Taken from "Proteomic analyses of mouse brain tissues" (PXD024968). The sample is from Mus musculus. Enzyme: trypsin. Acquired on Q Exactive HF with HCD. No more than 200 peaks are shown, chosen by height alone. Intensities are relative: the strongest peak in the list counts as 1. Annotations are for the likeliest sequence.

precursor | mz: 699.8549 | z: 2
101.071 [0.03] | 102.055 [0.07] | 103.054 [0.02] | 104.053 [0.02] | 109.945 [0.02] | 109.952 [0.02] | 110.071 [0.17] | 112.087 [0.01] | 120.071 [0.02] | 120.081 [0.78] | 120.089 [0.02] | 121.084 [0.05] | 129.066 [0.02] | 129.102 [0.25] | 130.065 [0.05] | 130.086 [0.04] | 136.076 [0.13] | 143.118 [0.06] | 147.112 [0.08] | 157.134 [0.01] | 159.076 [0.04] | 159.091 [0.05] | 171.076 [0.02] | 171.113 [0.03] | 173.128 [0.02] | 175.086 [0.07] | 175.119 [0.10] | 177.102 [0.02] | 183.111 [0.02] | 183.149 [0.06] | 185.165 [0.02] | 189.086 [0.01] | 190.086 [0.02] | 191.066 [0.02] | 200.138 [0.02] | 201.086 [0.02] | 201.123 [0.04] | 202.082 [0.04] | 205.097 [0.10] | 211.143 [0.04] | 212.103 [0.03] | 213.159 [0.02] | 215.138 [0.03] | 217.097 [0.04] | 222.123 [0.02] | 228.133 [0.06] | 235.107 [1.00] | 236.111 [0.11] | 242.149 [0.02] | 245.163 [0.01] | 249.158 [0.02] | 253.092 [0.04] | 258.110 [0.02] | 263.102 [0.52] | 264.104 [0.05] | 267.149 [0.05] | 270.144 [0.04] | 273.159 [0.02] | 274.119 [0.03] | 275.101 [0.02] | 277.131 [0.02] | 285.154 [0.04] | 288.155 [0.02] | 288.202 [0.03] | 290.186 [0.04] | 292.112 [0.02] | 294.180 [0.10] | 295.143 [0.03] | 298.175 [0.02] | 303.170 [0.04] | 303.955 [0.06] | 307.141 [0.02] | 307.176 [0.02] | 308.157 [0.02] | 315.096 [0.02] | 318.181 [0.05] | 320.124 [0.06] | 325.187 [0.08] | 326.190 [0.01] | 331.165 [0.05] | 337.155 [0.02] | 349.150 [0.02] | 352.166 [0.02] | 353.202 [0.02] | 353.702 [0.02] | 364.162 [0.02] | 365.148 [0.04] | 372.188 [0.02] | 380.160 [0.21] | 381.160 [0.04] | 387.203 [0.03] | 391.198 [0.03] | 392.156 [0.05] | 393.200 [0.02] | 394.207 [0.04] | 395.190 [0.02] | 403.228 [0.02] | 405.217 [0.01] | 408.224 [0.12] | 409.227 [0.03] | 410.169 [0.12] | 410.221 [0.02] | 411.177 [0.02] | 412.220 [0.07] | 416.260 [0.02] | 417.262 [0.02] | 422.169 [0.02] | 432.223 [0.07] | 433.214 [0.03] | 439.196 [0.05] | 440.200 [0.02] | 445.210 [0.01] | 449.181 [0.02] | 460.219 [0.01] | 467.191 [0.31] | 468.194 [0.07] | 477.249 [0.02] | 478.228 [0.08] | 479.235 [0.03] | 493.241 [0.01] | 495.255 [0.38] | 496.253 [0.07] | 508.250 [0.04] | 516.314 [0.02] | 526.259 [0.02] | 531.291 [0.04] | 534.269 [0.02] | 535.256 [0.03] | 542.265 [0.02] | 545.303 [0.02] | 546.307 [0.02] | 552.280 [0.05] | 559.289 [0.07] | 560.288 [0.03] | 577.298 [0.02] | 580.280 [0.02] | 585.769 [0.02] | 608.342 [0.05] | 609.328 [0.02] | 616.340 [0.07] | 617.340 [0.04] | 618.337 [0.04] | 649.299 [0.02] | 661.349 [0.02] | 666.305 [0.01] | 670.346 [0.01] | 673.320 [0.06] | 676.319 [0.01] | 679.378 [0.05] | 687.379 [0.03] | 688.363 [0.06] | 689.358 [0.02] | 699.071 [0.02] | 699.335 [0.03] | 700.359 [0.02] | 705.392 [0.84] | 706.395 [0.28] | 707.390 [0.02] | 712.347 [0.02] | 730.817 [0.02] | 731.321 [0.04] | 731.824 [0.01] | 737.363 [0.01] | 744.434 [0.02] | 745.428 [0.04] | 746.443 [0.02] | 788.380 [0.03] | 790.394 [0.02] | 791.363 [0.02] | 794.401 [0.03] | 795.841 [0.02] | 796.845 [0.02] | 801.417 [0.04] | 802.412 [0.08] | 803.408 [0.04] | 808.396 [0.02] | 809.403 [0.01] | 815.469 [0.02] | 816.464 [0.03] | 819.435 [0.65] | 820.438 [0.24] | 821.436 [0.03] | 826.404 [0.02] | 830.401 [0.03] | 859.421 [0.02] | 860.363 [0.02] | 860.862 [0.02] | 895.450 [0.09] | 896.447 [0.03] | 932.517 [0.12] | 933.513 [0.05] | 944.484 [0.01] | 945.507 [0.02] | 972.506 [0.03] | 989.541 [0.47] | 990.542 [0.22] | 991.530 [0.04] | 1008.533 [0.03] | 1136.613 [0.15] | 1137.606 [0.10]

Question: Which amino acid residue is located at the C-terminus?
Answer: That is lysine (K).

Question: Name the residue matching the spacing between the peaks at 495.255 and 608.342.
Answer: Subtraction gives 113.087, which matches the residue mass of leucine or isoleucine (L/I) (113.084).

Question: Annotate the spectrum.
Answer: 147.11 (y_1 +K), 294.18 (y_2 +F), 408.22 (y_3 +N), 495.26 (y_4 +S), 608.34 (y_5 +I), 705.39 (y_6 +P), 353.20 (y_6 2+), 819.44 (y_7 +N), 410.22 (y_7 2+), 932.52 (y_8 +I), 989.54 (y_9 +G), 1136.61 (y_10 +F), 263.10 (b_2 +DF), 410.17 (b_3 +F), 467.19 (b_4 +G), 580.28 (b_5 +I), 791.36 (b_7 +NP), 129.10 (y_1-H2O), 130.09 (y_1-NH3), 391.20 (y_3-NH3), 477.25 (y_4-H2O), 478.23 (y_4-NH3), 687.38 (y_6-H2O), 688.36 (y_6-NH3), 801.42 (y_7-H2O), 802.41 (y_7-NH3), 972.51 (y_9-NH3), 392.16 (b_3-H2O), 449.18 (b_4-H2O), 235.11 (a_2), 439.20 (a_4), 552.28 (a_5), 143.12 (internal GI-CO), 171.11 (internal GI), 173.13 (internal IS-CO), 177.10 (internal FG-CO), 183.11 (internal IS-H2O), 183.15 (internal PI-CO), 200.14 (internal IN-CO), 201.12 (internal IS), 202.08 (internal SN), 205.10 (internal FG), 211.14 (internal PI), 212.10 (internal NP), 228.13 (internal IN), 267.15 (internal FF-CO), 285.15 (internal GIN), 295.14 (internal FF), 298.18 (internal PIS), 318.18 (internal FGI), 325.19 (internal INP), 349.15 (internal SNF), 352.17 (internal FFG), 412.22 (internal NPIS), 432.22 (internal FGIN), 559.29 (internal PISNF), 120.08 (immonium F), 121.08 (immonium F isotope), 236.11 (a_2 isotope), 264.10 (b_2 isotope), 326.19 (internal INP isotope), 353.70 (y_6 2+ isotope), 409.23 (y_3 isotope), 440.20 (a_4 isotope), 468.19 (b_4 isotope), 479.24 (y_4-NH3 isotope), 496.25 (y_4 isotope), 560.29 (internal PISNF isotope), 706.40 (y_6 isotope), 803.41 (y_7-NH3 isotope), 820.44 (y_7 isotope), 821.44 (y_7 2nd isotope), 933.51 (y_8 isotope), 990.54 (y_9 isotope), 1137.61 (y_10 isotope)

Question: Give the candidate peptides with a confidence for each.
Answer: DFFGINPISNFK [near certain]

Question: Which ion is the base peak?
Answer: m/z 235.107 is labelled a_2, which refers to the first 2 residues (DF), charge 1+, minus CO.

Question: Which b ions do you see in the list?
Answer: b2, b3, b4, b5 and b7.

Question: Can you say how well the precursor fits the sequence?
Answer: Error -1.9 ppm vs. calculated m/z 699.8563.